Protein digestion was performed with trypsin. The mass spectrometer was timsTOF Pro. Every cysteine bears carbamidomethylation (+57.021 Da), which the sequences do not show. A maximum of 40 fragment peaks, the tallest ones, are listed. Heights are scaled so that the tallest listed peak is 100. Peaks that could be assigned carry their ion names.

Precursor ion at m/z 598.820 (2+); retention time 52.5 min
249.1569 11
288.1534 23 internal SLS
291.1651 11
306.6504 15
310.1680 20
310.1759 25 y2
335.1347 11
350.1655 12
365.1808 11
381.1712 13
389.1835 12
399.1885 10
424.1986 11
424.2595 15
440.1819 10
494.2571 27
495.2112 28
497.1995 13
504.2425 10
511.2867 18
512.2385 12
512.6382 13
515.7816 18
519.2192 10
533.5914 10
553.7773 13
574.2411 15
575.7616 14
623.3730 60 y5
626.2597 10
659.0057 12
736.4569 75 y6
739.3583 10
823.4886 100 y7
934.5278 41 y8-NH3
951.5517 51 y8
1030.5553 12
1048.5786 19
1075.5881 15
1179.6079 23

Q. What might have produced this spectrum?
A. MNQSLSLLYK
How sure: confident, 99%

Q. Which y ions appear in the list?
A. y2, y5, y6, y7 and y8.

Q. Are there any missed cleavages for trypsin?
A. It has none.

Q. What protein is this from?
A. Amyloid-like protein 2 isoform X1 (LOC113061765, A0A6P6LR35, Carassius auratus), residues 548 to 557; it is shared, with other genes numbering 47.

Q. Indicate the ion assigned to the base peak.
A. Peak at m/z 823.4886, assigned y7: the last 7 residues (SLSLLYK), charge 1+.